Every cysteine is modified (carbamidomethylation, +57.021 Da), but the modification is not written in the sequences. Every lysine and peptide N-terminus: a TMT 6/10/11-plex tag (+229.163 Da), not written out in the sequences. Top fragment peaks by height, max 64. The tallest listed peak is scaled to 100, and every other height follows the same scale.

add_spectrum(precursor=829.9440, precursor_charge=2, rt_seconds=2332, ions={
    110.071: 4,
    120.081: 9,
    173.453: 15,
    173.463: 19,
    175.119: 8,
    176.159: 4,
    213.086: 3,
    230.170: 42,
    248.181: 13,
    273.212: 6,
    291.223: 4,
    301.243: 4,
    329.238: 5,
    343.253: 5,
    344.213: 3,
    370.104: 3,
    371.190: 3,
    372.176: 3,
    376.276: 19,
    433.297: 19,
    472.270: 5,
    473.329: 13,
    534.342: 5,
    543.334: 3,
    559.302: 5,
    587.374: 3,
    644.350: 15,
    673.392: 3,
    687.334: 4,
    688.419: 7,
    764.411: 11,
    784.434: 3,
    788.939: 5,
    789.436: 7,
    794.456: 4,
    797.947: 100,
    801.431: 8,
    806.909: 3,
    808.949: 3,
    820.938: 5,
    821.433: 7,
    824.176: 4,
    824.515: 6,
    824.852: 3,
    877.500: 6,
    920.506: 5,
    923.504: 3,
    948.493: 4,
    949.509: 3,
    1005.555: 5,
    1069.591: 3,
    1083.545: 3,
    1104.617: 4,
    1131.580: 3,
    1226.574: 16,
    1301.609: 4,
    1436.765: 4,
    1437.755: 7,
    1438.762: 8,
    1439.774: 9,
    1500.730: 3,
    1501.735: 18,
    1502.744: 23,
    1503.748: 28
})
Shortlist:
1. NQSLEFSTM[+15.9949]K 0.90
Formula: C66[13C]8H121N15[15N]2O23S; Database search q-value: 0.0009; Protein match: A-kinase anchor protein 4 (AKAP4, Q5JQC9); Stretches of unproven order: L4-E5, S7-M9
Ion assignments:
ion	m/z
immonium F	120.081
cleaved tag	230.170
b1	344.213
y1	376.276
b2	472.270
b3	559.302
y5-CH4SO	794.456
precursor-CH4SO++	797.947
b5	801.431
precursor-H2O++	820.938
precursor-NH3++	821.433
a6	920.506
y6-CH4SO	923.504
b6	948.493

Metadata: The biological material was derived from Homo sapiens. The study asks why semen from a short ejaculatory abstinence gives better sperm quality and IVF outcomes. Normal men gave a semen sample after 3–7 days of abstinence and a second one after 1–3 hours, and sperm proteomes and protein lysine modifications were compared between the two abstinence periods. Sample details: material: sperm from semen; clinical group: normal. Digest: trypsin. Instrument and fragmentation method: Orbitrap Fusion, HCD.